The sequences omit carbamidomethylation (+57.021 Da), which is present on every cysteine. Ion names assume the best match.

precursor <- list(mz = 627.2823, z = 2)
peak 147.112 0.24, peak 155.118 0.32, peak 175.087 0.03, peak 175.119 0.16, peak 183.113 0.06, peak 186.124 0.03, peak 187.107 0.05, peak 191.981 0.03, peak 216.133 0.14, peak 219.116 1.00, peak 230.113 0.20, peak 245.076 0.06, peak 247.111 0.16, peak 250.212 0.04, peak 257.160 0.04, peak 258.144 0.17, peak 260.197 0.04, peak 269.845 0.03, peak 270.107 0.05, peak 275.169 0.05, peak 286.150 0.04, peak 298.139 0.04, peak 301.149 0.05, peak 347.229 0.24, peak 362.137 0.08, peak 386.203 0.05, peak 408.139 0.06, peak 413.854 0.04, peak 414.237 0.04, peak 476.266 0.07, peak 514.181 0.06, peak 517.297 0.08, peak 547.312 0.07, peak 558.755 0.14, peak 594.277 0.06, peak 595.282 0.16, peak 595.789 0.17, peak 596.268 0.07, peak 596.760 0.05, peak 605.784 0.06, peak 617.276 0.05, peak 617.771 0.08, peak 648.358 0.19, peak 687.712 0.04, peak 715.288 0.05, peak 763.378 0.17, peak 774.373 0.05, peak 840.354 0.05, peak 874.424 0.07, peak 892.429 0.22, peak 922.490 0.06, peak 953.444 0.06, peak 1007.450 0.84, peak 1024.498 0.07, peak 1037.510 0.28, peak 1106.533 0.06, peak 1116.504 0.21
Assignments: 147.11 [y1 +K] | 260.20 [y2 +I] | 347.23 [y3 +S] | 476.27 [y4 +E] | 547.31 [y5 +A] | 648.36 [y6 +T] | 763.38 [y7 +D] | 892.43 [y8 +E] | 1007.45 [y9 +D] | 1106.53 [y10 +V] | 247.11 [b2 +M[Oxidation]V] | 362.14 [b3 +D] | 874.42 [y8-H2O] | 183.11 [b2-CH4SO] | 298.14 [b3-CH4SO] | 219.12 [a2] | 595.28 [precursor-CH4SO++] | 245.08 [DE internal] | 595.79 [precursor-CH4SO++ isotope]
Shortlist:
* M[Oxidation]VDEDTAESIK, probability 0.99
PTMs: oxidation on M1
Elemental formula: C50H84N12O23S
Precursor error: +0.6 ppm
Bonds covered: 10 of 10
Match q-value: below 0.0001

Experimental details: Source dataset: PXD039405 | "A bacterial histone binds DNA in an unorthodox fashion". The protease used was trypsin. Fragmentation was carried out by HCD.